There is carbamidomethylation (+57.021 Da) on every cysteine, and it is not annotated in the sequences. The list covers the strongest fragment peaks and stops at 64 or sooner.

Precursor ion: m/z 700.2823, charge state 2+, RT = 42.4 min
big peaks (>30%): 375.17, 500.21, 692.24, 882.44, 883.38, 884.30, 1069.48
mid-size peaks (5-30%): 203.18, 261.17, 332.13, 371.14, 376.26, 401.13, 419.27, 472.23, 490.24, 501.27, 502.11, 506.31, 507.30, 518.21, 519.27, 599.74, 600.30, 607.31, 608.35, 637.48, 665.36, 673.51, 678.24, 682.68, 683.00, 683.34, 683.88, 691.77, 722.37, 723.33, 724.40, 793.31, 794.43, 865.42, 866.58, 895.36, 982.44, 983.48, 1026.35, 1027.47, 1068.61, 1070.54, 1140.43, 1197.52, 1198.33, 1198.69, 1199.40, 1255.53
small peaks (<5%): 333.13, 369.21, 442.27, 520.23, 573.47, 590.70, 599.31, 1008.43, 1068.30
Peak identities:
261.17 y2+ +NK
375.17 y3+ +N
506.31 y4+ +M
607.31 y5+ +T
722.37 y6+ +D
882.44 y7+ +C
1068.61 y9+ +SV
1197.52 y10+ +E
599.74 y10++
203.18 b2+ +AM
332.13 b3+ +E
419.27 b4+ +S
518.21 b5+ +V
678.24 b6+ +C
793.31 b7+ +D
865.42 y7-NH3+
401.13 b4-H2O+
500.21 b5-H2O+
490.24 a5+
692.24 prec-NH3++
376.26 y3+ isotope
Putative peptide: AMESVCDTMNNK
Assignment confidence: 0.99
Calculated monoisotopic mass: 1398.5578 Da | Share of listed intensity explained: 39% | Backbone bonds with an ion: 9 of 11 | Protein: ABC transporter domain-containing protein (AB1Y20_005877, A0AB34J0P1) | Protein positions: 186-197 | Protein's organism: Prymnesium parvum

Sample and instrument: The sample comes from Prymnesium parvum. Recorded for this sample: strain: 12B1; material: lyophilized cell pellet; extract: tryptic peptides (urea/SDS lysate). Enzyme: trypsin. Instrument and fragmentation method: Orbitrap Fusion, CID. Fragment tolerance: 0.5 m/z.